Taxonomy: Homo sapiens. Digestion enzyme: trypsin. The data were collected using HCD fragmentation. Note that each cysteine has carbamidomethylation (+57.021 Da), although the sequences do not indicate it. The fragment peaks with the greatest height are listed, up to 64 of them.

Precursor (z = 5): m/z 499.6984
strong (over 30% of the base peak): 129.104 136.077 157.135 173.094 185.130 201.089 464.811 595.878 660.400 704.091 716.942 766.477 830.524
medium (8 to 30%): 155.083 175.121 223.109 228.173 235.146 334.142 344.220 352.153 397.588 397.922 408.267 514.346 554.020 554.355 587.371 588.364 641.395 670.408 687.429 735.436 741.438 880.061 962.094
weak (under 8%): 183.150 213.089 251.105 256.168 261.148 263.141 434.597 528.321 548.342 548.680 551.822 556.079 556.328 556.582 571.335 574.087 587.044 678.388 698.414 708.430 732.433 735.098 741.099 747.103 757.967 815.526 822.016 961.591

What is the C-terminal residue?
R = arginine.

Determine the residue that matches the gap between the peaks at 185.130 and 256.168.
Spacing 71.038 -> alanine (A), residue mass 71.037.

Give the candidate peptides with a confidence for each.
ALAETSYVKVLEYVIKVSARVR
Match confidence: 99%

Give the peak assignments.
136.077 → imm Y
157.135 → a2+
173.094 → internal AE-CO
175.121 → y1+
185.130 → b2+
201.089 → internal AE
223.109 → internal SY-CO
228.173 → a3+
235.146 → internal YV-CO
251.105 → internal SY
256.168 → b3+
263.141 → internal YV
334.142 → internal TSY-H2O
344.220 → y6++
352.153 → internal TSY
397.588 → y10+++
397.922 → y10+++ isotope
408.267 → y7++
464.811 → y8++
514.346 → y9++
554.020 → y14+++
554.355 → y14+++ isotope
571.335 → y5-NH3+
587.044 → y15+++
588.364 → y5+
595.878 → y10++
641.395 → y16+++
660.400 → y11++
670.408 → y17+++
687.429 → y6+
704.091 → y18+++
708.430 → y12-NH3++
716.942 → y12++
741.099 → b20+++
741.438 → b20+++ isotope
747.103 → y19+++
757.967 → y13-NH3++
766.477 → y13++
815.526 → y7+
822.016 → y14-NH3++
830.524 → y14++
880.061 → y15++
961.591 → y16++
962.094 → y16++ isotope